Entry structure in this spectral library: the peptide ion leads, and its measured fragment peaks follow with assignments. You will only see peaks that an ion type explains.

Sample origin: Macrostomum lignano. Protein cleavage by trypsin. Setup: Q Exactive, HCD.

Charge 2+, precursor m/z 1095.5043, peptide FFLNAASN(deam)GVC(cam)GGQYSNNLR
> 120.081,949 F immonium
> 158.092,72 y1-NH3+
> 175.119,344 y1+
> 186.087,241 int(NA)
> 200.139,63 int(LN-CO)
> 228.134,307 int(LN)
> 233.165,83 int(FL-CO)
> 257.124,172 int(NAA)
> 261.160,79 int(FL)
> 267.149,999 a2+
> 288.203,119 y2+
> 295.144,947 b2+
> 299.171,313 int(LNA)
> 370.208,66 int(LNAA)
> 375.202,170 int(FLN)
> 402.246,132 y3+
> 408.228,154 b3+
> 446.239,164 int(FLNA)
> 505.243,76 b4-NH3+
> 516.289,168 y4+
> 522.270,88 b4+
> 576.282,90 b5-NH3+
> 593.308,196 b5+
> 603.320,382 y5+
> 647.315,74 b6-NH3+
> 664.343,93 b6+
> 766.382,299 y6+
> 894.444,85 y7+
> 951.464,132 y8+
> 1008.484,421 y9+
> 1151.493,65 y10-NH3+
> 1168.515,620 y10+
> 1267.582,167 y11+
> 1324.605,785 y12+
> 1422.610,90 y13-NH3+
> 1439.632,587 y13+
> 1508.651,68 y14-H2O+
> 1509.644,83 y14-NH3+
> 1526.664,808 y14+
> 1597.702,434 y15+
> 1668.740,167 y16+
> 1782.779,130 y17+
Confidence: 99%